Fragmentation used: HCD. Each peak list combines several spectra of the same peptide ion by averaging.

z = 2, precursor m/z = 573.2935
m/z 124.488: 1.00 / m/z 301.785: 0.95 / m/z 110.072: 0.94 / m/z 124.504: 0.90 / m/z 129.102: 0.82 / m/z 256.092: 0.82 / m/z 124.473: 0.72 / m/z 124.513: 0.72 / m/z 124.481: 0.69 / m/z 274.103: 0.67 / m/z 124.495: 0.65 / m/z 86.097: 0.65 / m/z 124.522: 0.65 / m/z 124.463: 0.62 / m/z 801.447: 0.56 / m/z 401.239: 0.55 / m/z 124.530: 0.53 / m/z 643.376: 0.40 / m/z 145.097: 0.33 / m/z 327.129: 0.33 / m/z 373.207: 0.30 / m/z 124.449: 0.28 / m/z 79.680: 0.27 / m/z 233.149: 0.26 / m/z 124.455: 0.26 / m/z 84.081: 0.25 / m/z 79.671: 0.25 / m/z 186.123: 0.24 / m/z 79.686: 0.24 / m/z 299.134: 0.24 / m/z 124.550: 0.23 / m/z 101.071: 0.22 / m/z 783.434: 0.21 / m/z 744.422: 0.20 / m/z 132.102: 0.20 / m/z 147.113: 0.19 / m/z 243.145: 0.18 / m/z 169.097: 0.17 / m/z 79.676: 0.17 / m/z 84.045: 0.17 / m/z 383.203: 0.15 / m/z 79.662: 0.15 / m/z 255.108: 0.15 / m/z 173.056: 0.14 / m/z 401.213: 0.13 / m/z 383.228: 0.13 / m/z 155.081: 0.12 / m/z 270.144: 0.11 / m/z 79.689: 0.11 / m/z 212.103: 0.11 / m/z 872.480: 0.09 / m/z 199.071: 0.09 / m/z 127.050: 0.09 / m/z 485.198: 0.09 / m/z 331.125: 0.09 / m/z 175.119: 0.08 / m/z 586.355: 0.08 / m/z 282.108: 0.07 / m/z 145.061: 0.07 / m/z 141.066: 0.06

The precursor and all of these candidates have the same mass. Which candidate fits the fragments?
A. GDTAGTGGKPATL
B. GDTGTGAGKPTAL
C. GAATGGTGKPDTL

A, that is, GDTAGTGGKPATL.

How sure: secure
Annotated peaks:
- b_3-H2O, 256.09
- b_3, 274.10
- L/I immonium, 86.10
- y_9, 801.45
- y_4, 401.24
- y_7, 643.38
- b_4-H2O, 327.13
- y_2, 233.15
- K-NH3 immonium, 84.08
- y_9-H2O, 783.43
- y_8, 744.42
- y_1, 132.10
- GGK internal, 243.15
- b_2, 173.06
- y_4-H2O, 383.23
- PAT internal, 270.14
- y_10, 872.48
- b_6-H2O, 485.20
- y_6, 586.36
- a_2, 145.06